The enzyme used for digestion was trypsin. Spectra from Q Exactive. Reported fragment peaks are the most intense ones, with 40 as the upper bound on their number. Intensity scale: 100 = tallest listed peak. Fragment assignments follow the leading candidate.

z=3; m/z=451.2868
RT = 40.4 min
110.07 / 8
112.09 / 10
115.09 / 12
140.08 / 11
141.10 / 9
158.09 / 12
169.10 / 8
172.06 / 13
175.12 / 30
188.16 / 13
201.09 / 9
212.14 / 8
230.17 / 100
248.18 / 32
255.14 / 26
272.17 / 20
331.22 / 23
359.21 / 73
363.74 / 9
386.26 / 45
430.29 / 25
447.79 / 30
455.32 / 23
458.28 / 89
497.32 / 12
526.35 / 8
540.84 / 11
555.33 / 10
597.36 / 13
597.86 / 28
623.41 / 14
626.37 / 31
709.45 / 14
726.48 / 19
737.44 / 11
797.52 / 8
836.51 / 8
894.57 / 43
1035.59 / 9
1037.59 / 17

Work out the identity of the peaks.
* 175.12 = y(1) +R
* 272.17 = y(2) +P
* 726.48 = y(4) +PK[+229.1629]
* 363.74 = y(4)++
* 797.52 = y(5) +A
* 894.57 = y(6) +P
* 447.79 = y(6)++
* 497.32 = y(7)++ +V
* 359.21 = b(1) +[+229.1629]-E
* 458.28 = b(2) +V
* 555.33 = b(3) +P
* 626.37 = b(4) +A
* 540.84 = b(6)++ +PK[+229.1629]
* 158.09 = y(1)-NH3
* 255.14 = y(2)-NH3
* 709.45 = y(4)-NH3
* 331.22 = a(1)
* 430.29 = a(2)
* 141.10 = internal-PA-CO
* 169.10 = internal-PA
* 455.32 = internal-PK[+229.1629]
* 526.35 = internal-APK[+229.1629]
* 623.41 = internal-PAPK[+229.1629]
* 112.09 = R-NH3 immonium
* 230.17 = tag ion

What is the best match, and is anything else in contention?
[+229.1629]-EVPAPK[+229.1629]PR
ID confidence: confident, 99%

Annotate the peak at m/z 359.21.
Peak m/z 359.21 -> b(1): the first residue (E), charge 1+.

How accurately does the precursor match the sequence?
The computed m/z is 451.2869; the error is therefore -0.3 ppm.